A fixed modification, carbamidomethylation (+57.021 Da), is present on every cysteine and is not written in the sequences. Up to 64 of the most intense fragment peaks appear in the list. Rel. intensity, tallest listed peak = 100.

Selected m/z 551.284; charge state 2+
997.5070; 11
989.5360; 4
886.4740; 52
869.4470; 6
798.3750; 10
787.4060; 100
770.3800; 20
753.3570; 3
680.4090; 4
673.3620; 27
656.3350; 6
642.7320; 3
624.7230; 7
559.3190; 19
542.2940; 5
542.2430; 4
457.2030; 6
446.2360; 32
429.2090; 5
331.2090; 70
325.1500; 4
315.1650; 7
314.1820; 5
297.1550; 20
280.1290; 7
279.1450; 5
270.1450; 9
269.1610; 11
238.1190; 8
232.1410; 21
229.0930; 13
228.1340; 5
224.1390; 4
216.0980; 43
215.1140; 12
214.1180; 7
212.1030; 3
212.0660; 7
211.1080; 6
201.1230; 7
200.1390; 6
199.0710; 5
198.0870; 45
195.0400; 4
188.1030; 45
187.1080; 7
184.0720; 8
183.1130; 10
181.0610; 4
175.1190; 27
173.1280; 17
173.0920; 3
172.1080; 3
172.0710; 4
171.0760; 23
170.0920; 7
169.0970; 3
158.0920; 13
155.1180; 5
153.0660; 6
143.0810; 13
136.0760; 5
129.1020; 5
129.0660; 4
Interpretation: NTVNNLDVGR
Confidence in the match: near certain, 99%
Chemical formula: C44H76N16O17
Cleavages seen: 8 of 9
Protein's organism: Mytilus galloprovincialis
Annotated peaks:
997.5070; 11 = n/a
989.5360; 4 = n/a
886.4740; 52 = y8
869.4470; 6 = y8-NH3
798.3750; 10 = n/a
787.4060; 100 = y7
770.3800; 20 = y7-NH3
753.3570; 3 = b7-H2O
680.4090; 4 = n/a
673.3620; 27 = y6
656.3350; 6 = b6
642.7320; 3 = n/a
624.7230; 7 = n/a
559.3190; 19 = y5
542.2940; 5 = y5-NH3
542.2430; 4 = n/a
457.2030; 6 = int(NNLD)
446.2360; 32 = y4
429.2090; 5 = b4
331.2090; 70 = y3
325.1500; 4 = n/a
315.1650; 7 = b3
314.1820; 5 = y3-NH3
297.1550; 20 = b3-H2O
280.1290; 7 = n/a
279.1450; 5 = n/a
270.1450; 9 = n/a
269.1610; 11 = n/a
238.1190; 8 = n/a
232.1410; 21 = y2
229.0930; 13 = int(NN)
228.1340; 5 = int(NL)
224.1390; 4 = n/a
216.0980; 43 = b2
215.1140; 12 = y2-NH3
214.1180; 7 = int(VN)
212.1030; 3 = n/a
212.0660; 7 = n/a
211.1080; 6 = n/a
201.1230; 7 = int(TV)
200.1390; 6 = int(NL-CO)
199.0710; 5 = b2-NH3
198.0870; 45 = b2-H2O
195.0400; 4 = n/a
188.1030; 45 = a2
187.1080; 7 = n/a
184.0720; 8 = n/a
183.1130; 10 = int(TV-H2O)
181.0610; 4 = n/a
175.1190; 27 = y1
173.1280; 17 = int(TV-CO)
173.0920; 3 = n/a
172.1080; 3 = n/a
172.0710; 4 = n/a
171.0760; 23 = n/a
170.0920; 7 = n/a
169.0970; 3 = n/a
158.0920; 13 = y1-NH3
155.1180; 5 = n/a
153.0660; 6 = n/a
143.0810; 13 = n/a
136.0760; 5 = n/a
129.1020; 5 = n/a
129.0660; 4 = n/a

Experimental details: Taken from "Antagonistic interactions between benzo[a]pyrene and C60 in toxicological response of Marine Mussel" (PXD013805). The biological source of the sample is Mytilus galloprovincialis. Sample details: material: digestive gland. Proteolysis: trypsin. Spectra were acquired on LTQ Orbitrap Velos.